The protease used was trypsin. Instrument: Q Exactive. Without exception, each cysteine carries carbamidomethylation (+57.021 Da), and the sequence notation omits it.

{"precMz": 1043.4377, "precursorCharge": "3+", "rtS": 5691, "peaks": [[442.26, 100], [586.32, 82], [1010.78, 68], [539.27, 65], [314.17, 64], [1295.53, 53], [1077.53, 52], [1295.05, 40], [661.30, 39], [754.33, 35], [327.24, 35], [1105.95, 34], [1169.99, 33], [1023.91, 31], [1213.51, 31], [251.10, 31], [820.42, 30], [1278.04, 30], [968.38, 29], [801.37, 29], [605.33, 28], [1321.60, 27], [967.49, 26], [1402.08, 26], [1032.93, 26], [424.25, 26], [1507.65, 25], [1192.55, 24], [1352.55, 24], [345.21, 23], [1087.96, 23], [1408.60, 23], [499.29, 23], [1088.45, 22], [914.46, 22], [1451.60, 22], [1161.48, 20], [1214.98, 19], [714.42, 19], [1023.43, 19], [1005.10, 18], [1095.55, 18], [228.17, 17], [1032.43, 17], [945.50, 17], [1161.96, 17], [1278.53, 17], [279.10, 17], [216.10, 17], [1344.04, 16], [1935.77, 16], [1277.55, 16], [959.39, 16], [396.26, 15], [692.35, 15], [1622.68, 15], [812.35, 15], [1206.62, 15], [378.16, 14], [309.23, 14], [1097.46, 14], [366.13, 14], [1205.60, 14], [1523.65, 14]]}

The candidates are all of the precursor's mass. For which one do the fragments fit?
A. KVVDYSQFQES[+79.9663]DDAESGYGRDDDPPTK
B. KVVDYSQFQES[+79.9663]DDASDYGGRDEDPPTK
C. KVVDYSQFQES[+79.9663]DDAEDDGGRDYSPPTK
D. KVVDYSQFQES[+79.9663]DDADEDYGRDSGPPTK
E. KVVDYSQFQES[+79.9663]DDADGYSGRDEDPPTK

Final answer: D, KVVDYSQFQES[+79.9663]DDADEDYGRDSGPPTK. Matched b and y ions by option: 13 for A, 14 for B, 17 for C, 20 for D and 16 for E.

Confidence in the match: almost certain
Peaks accounted for: 216.10: int SQ; 228.17: b2; 251.10: int YS; 279.10: int DY; 309.23: b3-H2O; 314.17: int VVD; 327.24: b3; 345.21: y3; 366.13: int DYS; 378.16: int VDY; 424.25: b4-H2O; 442.26: b4; 499.29: y5; 539.27: y10^2+; 586.32: y6; 605.33: b5; 661.30: y12^2+; 692.35: b6; 754.33: y14^2+; 820.42: b7; 914.46: y9; 967.49: b8; 968.38: y18-H3PO4^2+; 1010.78: precursor-H3PO4^3+; 1077.53: y10; 1095.55: b9; 1105.95: y20-H3PO4^2+; 1169.99: y21-H3PO4^2+; 1192.55: y11; 1321.60: y12; 1352.55: y24-H3PO4^2+; 1402.08: y25-H3PO4^2+; 1507.65: y14; 1523.65: b13-H3PO4; 1622.68: y15; 1935.77: y18-H3PO4